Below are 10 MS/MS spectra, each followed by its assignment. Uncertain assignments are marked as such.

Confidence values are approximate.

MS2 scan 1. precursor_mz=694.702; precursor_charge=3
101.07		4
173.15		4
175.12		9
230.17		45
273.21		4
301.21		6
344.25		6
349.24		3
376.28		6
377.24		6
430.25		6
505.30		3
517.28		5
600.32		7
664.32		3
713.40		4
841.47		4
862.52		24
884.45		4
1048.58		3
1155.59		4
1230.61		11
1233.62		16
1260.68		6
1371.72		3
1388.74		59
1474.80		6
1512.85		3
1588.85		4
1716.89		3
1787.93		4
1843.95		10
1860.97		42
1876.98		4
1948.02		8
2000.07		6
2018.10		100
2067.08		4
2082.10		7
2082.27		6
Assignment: [+229.1629]-AESM[+15.9949]LQQADK[+229.1629]LGC[+57.0215]R picked at isotope +1 (confidence 90%)
Matched intensity: 29%
Labelled peaks: 101.07 [imm Q] | 175.12 [y1] | 230.17 [whole tag] | 273.21 [a1] | 301.21 [b1] | 430.25 [b2] | 517.28 [b3] | 600.32 [b4-CH4SO] | 664.32 [b4] | 713.40 [b5-CH4SO] | 841.47 [b6-CH4SO] | 862.52 [y5] | 1048.58 [y7] | 1155.59 [b9-CH4SO] | 1512.85 [b10-CH4SO] | 1716.89 [y13-CH4SO]

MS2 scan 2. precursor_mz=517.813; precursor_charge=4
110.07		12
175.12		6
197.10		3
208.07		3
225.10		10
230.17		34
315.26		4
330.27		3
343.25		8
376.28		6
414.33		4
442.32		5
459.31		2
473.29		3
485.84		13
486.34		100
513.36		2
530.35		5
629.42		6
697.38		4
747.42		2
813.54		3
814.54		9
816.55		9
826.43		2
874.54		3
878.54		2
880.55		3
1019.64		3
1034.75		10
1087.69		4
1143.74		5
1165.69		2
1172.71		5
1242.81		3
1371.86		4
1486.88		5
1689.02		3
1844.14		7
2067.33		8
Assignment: SHK[+229.1629]DEVVK[+229.1629]IQSLAR (confidence 90%)
Matched intensity: 29%
Labelled peaks: 110.07 [imm H] | 175.12 [y1] | 197.10 [a2] | 225.10 [b2] | 230.17 [whole tag] | 697.38 [b4] | 826.43 [b5] | 1143.74 [y8] | 1242.81 [y9] | 1371.86 [y10] | 1486.88 [y11] | 1844.14 [y12]

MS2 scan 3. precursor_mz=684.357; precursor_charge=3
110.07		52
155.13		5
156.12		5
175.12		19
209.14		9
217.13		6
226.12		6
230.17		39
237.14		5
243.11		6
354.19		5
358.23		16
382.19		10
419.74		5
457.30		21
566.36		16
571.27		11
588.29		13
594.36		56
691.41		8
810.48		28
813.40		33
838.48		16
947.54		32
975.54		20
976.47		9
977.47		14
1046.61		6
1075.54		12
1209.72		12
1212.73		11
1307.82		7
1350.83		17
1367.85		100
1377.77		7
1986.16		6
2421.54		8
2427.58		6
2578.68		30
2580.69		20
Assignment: [+229.1629]-QVHPFHVYPQPGMQR picked at isotope +1 (confidence 99%)
Matched intensity: 64%
Labelled peaks: 110.07 [imm H] | 175.12 [y1] | 209.14 [internal VH-CO] | 226.12 [internal PQ] | 230.17 [whole tag] | 237.14 [internal VH] | 358.23 [b1] | 382.19 [internal HPF] | 419.74 [b5++] | 457.30 [b2] | 566.36 [a3] | 571.27 [y5-NH3] | 588.29 [y5] | 594.36 [b3] | 691.41 [b4] | 810.48 [a5] | 813.40 [y7] | 838.48 [b5] | 947.54 [a6] | 975.54 [b6] | 976.47 [y8] | 977.47 [y8 isotope] | 1075.54 [y9]

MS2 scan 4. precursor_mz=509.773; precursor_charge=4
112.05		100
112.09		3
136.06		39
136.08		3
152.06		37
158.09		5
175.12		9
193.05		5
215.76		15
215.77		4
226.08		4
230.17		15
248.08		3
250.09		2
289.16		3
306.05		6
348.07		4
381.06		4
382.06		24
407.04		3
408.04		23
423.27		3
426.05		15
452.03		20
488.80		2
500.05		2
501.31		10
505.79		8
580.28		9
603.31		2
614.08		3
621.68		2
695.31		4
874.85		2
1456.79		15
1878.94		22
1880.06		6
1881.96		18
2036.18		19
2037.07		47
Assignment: [+229.1629]-GSNK[+229.1629]NRPEDYQGGR (confidence 90%)
Matched intensity: 13%; Cleavage: one end was not made by the enzyme
Labelled peaks: 112.09 [imm R-NH3] | 136.08 [imm Y] | 158.09 [y1-NH3] | 175.12 [y1] | 230.17 [whole tag] | 289.16 [y3] | 423.27 [b4++] | 580.28 [y5] | 695.31 [y6] | 1456.79 [b9]

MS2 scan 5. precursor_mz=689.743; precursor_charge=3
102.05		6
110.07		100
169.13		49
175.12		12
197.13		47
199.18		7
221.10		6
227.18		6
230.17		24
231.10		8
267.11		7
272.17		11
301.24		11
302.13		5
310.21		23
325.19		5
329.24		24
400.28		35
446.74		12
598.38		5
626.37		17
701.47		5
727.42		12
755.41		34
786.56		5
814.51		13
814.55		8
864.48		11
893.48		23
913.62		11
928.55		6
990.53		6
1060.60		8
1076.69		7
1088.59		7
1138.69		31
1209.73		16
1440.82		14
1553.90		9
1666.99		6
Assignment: [+229.1629]-NK[+229.1629]IVYPPQLPGEPR picked at isotope +1 (confidence 80%); none of these (confidence 20%)
Labelled peaks: 102.05 [imm E] | 175.12 [y1] | 230.17 [whole tag] | 272.17 [y2] | 701.47 [b2] | 786.56 [a3] | 814.55 [b3] | 893.48 [y8] | 913.62 [b4] | 990.53 [y9] | 1076.69 [b5]

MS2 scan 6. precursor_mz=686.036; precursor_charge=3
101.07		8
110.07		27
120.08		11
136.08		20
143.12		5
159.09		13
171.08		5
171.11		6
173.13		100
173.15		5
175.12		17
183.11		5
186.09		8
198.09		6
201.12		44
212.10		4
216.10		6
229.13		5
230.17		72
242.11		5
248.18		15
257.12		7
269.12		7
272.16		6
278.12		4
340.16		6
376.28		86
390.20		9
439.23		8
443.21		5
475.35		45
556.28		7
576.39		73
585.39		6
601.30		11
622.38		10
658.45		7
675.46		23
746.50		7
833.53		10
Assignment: TVAGGAWTYNTTSAVTVK[+229.1629] (confidence 90%)
Matched intensity: 77%
Labelled peaks: 136.08 [imm Y] | 143.12 [internal VA-CO] | 159.09 [imm W] | 171.11 [internal VA] | 173.13 [a2] | 183.11 [b2-H2O] | 186.09 [internal AGG] | 198.09 [internal NT-H2O] | 201.12 [b2] | 216.10 [internal NT] | 230.17 [whole tag] | 257.12 [internal AGGA] | 272.16 [b3] | 278.12 [internal YN] | 376.28 [y1] | 439.23 [b6-H2O] | 475.35 [y2] | 576.39 [y3] | 675.46 [y4] | 746.50 [y5] | 833.53 [y6]

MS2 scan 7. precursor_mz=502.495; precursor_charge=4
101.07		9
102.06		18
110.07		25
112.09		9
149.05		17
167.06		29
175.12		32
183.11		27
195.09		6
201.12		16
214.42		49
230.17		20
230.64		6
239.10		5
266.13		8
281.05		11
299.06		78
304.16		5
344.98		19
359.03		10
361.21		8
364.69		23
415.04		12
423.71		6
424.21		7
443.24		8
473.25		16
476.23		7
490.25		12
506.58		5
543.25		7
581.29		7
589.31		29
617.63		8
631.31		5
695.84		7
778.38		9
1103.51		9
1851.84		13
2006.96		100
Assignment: [+229.1629]-MEQERQEQEERER picked at isotope +1 (confidence 99%)
Matched intensity: 27%
Labelled peaks: 101.07 [imm Q] | 102.06 [imm E] | 112.09 [imm R-NH3] | 175.12 [y1] | 230.17 [whole tag] | 230.64 [y3++] | 304.16 [y2] | 361.21 [b1] | 423.71 [y6++] | 424.21 [y6++ isotope] | 443.24 [y3-NH3] | 490.25 [b2] | 543.25 [y8-H2O++] | 589.31 [y4] | 1103.51 [y8]

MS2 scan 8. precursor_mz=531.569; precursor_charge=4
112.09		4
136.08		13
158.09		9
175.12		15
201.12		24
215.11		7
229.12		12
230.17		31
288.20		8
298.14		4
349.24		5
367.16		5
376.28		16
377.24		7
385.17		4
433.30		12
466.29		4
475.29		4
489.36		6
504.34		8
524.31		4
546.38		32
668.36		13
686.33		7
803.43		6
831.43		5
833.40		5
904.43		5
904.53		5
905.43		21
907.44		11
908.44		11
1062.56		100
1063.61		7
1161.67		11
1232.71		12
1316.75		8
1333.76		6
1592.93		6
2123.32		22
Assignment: [+229.1629]-QMK[+229.1629]SEVATLTAAGK[+229.1629] picked at isotope +1 (confidence 90%)
Matched intensity: 19%
Labelled peaks: 230.17 [whole tag] | 376.28 [y1] | 433.30 [y2] | 504.34 [y3] | 1161.67 [b6] | 1232.71 [b7] | 1333.76 [b8]

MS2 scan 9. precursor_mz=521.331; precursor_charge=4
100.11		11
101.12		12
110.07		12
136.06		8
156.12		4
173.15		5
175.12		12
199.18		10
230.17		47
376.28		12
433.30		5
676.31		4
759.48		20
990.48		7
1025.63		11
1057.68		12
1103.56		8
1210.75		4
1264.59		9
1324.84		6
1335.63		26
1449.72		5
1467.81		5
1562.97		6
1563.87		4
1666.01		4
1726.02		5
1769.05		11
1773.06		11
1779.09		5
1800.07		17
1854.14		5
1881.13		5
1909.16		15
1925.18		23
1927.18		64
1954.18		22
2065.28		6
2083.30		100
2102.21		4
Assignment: GK[+229.1629]DIGK[+229.1629]PIEK[+229.1629]GPR (confidence 35%); none of these (confidence 65%)
Labelled peaks: 175.12 [y1] | 230.17 [whole tag] | 1025.63 [y7] | 1057.68 [b6]

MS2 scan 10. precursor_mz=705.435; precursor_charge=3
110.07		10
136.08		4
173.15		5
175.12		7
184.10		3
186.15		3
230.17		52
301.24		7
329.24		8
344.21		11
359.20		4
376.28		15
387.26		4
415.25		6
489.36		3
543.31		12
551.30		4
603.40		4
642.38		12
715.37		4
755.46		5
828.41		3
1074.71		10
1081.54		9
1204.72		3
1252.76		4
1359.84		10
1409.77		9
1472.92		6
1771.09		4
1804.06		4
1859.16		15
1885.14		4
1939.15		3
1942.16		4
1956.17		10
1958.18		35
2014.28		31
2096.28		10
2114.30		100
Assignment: [+229.1629]-NAGAVIGK[+100.0160]GGK[+229.1629]NIK[+229.1629] (confidence 90%)
Matched intensity: 56%
Labelled peaks: 230.17 [whole tag] | 344.21 [b1] | 376.28 [y1] | 387.26 [a2] | 415.25 [b2] | 489.36 [y2] | 543.31 [b4] | 603.40 [y3] | 642.38 [b5] | 755.46 [b6] | 1074.71 [y6] | 1359.84 [y8] | 1472.92 [y9] | 1771.09 [y13] | 2114.30 [precursor]

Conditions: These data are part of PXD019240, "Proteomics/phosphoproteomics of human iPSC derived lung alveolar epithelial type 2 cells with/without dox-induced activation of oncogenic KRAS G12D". The sample under study is from Homo sapiens. Digestion was done with trypsin. What were the spectra measured on? Q Exactive HF-X. Fragments with a clear isotope pattern were recalculated as singly charged ions.